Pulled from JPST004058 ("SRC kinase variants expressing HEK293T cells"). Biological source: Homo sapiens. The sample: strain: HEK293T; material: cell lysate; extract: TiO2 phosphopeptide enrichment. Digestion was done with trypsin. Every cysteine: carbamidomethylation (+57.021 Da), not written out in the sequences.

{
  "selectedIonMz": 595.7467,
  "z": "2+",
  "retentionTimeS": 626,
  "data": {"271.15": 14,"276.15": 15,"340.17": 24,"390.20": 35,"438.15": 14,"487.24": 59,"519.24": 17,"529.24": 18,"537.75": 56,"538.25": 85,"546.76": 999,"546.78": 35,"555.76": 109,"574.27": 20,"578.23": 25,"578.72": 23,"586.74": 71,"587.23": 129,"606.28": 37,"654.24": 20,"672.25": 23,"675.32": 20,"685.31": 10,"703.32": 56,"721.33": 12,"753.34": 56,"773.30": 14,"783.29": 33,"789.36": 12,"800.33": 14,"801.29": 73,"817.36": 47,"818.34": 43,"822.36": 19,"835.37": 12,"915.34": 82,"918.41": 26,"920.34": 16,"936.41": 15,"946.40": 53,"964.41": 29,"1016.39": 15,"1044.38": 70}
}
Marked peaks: 276.15 -> y2+; 390.20 -> y3+; 519.24 -> y4+; 606.28 -> y5+; 753.34 -> y6+; 920.34 -> y7+; 271.15 -> b2+; 438.15 -> b3+; 672.25 -> b5+; 801.29 -> b6+; 915.34 -> b7+; 1044.38 -> b8+; 822.36 -> y7-H3PO4+; 936.41 -> y8-H3PO4+; 1016.39 -> y8-H2O+; 340.17 -> b3-H3PO4+; 487.24 -> b4-H3PO4+; 574.27 -> b5-H3PO4+; 654.24 -> b5-H2O+; 703.32 -> b6-H3PO4+; 783.29 -> b6-H2O+; 817.36 -> b7-H3PO4+; 946.40 -> b8-H3PO4+; 773.30 -> a6+; 546.76 -> p-H3PO4++; 586.74 -> p-H2O++; 587.23 -> p-NH3++
Top hit: RNS[Phospho]FSENEK (0.99)
Matched intensity: 79%; Bonds covered: 7 of 8; Protein's organism: Homo sapiens; Measured neutral mass: 1189.479 Da